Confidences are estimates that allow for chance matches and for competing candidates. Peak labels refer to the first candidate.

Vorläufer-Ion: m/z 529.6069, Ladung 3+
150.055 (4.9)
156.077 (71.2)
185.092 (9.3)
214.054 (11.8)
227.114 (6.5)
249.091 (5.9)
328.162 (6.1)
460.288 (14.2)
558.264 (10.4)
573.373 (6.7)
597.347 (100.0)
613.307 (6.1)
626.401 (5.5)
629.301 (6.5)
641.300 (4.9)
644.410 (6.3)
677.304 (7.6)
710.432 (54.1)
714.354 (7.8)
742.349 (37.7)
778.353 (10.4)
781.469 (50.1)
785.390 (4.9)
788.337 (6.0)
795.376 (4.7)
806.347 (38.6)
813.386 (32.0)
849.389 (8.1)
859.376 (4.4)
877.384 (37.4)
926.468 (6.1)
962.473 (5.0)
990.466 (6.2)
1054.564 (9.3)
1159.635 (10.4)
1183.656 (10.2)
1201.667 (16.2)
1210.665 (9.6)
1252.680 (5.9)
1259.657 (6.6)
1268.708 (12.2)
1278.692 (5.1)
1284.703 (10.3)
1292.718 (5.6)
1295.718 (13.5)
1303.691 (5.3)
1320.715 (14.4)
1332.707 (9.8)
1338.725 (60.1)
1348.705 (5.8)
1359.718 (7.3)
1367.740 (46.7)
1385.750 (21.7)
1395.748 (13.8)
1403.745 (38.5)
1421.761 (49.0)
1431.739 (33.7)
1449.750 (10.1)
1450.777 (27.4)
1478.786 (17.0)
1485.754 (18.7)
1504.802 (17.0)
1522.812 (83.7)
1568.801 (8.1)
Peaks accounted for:
y1: 156.077
y2: 227.114
y3: 328.162
y5: 597.347
y6: 710.432
y7: 781.469
y10: 1054.564
y11: 1210.665
y12: 1338.725
y13: 1485.754
b2: 249.091
b6: 677.304
b7: 806.347
b8: 877.384
b9: 990.466
b11: 1259.657
b13: 1431.739
y12-H2O: 1320.715
y13-CH4SO: 1421.761
b2-CH4SO: 185.092
b6-CH4SO: 613.307
b7-CH4SO: 742.349
b7-H2O: 788.337
b8-CH4SO: 813.386
b8-H2O: 859.376
b9-CH4SO: 926.468
b13-CH4SO: 1367.740
a7: 778.353
a8: 849.389
a9: 962.473
a13: 1403.745
ID: TM[Oxidation]QRSGEAIIRTAH
Confidence in the match: 99%
Could also be: none found
Modified residues: oxidation on M2 | Molecular formula: C64H111N23O22S | Precursor error: -0.4 ppm | Intensity explained: 66% | Backbone bonds with an ion: 11 of 13 | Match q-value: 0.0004 | Protein match: Glutamate dehydrogenase (gdh-1, Q23621) | Position in protein: 491-504 | Protein's organism: Caenorhabditis elegans | Neutral mass: 1585.799 Da | Cleavage: one end was not made by the enzyme

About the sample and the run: Source organism: Caenorhabditis elegans. Experimental condition: strain: syp-4::ha(ie29); gfp::cosa-1(meIs8); genotype: HA-tagged SYP-4, GFP-tagged COSA-1; material: meiotic nuclei from germline; time: young adult (48 hours after L1); medium: peptone-enriched nematode growth medium with E. coli OP50; treatment: bait: anti-HA antibody (SYP-4::HA); extract: anti-HA immunoprecipitation, in-gel digestion. Proteolysis was carried out with chymotrypsin.